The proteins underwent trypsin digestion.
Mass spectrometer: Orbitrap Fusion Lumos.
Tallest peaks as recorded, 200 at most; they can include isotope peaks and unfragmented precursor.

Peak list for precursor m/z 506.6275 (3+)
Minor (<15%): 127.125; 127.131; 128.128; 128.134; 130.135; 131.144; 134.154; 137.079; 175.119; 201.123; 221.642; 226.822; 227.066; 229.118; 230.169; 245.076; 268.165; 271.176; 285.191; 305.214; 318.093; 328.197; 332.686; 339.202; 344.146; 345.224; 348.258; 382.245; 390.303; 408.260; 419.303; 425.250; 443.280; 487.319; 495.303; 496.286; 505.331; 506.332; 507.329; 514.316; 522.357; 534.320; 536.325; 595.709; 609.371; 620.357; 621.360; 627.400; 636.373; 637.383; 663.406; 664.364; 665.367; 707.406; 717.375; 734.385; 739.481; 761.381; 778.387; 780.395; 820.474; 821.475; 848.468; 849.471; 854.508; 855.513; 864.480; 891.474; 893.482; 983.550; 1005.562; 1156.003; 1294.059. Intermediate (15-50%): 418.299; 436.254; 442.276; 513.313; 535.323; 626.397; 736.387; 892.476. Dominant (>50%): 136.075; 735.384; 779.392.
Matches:
1. (+304.21)-MVEDILAPGLR - 99%
PTMs: a TMTpro tag on the N-terminus
Formula: C61[13C]7H117N15[15N]2O19S
Theoretical neutral mass: 1516.8608 Da
Error: -0.1 ppm
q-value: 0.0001
Measured neutral mass: 1516.861 Da
Ion assignments:
  127.125 reporter
  127.131 reporter
  128.128 reporter
  128.134 reporter
  130.135 reporter
  131.144 reporter
  134.154 reporter
  175.119 y1+
  201.123 internal VE-CO
  221.642 y4++
  227.066 internal ED-H2O
  229.118 internal VE
  245.076 internal ED
  268.165 internal PGL
  271.176 y2-NH3+
  305.214 tag ion
  328.197 y3-NH3+
  339.202 internal LAPG
  344.146 internal VED
  345.224 y3+
  408.260 a1+
  425.250 y4-NH3+
  436.254 b1+
  442.276 y4+
  443.280 y4+ iso1
  496.286 y5-NH3+
  513.313 y5+
  514.316 y5+ iso1
  535.323 b2+
  536.325 b2+ iso1
  609.371 y6-NH3+
  626.397 y6+
  627.400 y6+ iso1
  636.373 a3+
  664.364 b3+
  665.367 b3+ iso1
  739.481 y7+
  761.381 b4-H2O+
  779.392 b4+
  780.395 b4+ iso1
  854.508 y8+
  855.513 y8+ iso1
  864.480 a5+
  892.476 b5+
  893.482 b5+ iso1
  983.550 y9+
  1005.562 b6+